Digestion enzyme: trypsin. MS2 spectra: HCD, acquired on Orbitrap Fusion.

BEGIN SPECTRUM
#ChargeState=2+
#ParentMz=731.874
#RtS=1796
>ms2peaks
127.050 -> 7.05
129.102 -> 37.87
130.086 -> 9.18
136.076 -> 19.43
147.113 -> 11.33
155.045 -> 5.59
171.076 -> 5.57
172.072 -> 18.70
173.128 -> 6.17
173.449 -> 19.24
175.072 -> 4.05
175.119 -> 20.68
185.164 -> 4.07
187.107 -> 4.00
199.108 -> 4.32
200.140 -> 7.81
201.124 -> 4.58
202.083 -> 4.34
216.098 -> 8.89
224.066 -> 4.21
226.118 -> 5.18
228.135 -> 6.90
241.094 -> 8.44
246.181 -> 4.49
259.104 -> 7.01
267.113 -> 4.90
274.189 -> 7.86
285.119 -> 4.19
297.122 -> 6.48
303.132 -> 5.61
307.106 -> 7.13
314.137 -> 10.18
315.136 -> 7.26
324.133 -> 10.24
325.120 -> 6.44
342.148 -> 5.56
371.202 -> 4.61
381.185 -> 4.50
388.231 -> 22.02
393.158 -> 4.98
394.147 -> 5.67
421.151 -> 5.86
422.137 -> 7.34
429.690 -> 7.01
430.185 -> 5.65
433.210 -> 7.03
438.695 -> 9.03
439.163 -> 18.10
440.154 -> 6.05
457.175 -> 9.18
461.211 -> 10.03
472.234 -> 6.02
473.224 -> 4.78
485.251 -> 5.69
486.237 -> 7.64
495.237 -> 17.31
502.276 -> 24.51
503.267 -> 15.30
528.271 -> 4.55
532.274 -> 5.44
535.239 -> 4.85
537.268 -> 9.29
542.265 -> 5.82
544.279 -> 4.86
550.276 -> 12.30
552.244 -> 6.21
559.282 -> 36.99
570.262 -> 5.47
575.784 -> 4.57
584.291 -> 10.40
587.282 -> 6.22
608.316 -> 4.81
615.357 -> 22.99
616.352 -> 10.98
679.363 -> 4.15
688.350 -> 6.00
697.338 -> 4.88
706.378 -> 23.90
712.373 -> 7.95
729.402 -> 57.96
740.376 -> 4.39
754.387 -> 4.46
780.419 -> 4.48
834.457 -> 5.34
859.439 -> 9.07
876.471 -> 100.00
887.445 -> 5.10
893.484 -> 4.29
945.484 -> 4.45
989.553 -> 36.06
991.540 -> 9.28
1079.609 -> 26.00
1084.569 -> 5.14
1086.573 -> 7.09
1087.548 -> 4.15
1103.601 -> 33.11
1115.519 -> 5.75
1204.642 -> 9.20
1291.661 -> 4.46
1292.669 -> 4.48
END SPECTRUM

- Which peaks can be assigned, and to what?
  [(155.045, "b(2)-17"), (172.072, "b(2)"), (175.119, "y(1)"), (200.140, "int(NL-28)"), (202.083, "int(NS)"), (216.098, "int(TN)"), (228.135, "int(NL)"), (241.094, "b(3)-18"), (259.104, "b(3)"), (274.189, "y(2)"), (285.119, "int(NST-18)"), (303.132, "int(NST)"), (371.202, "y(3)-17"), (388.231, "y(3)"), (485.251, "y(4)-17"), (502.276, "y(4)"), (559.282, "a(6)"), (587.282, "b(6)"), (615.357, "y(5)"), (712.373, "y(6)-17"), (729.402, "y(6)"), (859.439, "y(7)-17"), (876.471, "y(7)"), (989.553, "y(8)"), (1086.573, "y(9)-17"), (1103.601, "y(9)"), (1204.642, "y(10)")]

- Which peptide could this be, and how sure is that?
  1. GNSTNLFNLNNVR | 99%

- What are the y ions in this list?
  y1, y2, y3, y4, y5, y6, y7, y8, y9 and y10.

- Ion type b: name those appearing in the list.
  b2, b3 and b6.

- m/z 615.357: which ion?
  At m/z 615.357 the ion is y(5), which denotes the last 5 residues (LNNVR), charge 1+.

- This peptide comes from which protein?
  Ribonucleoside-diphosphate reductase subunit beta (nrdB, D5RET1), residues 27 to 39.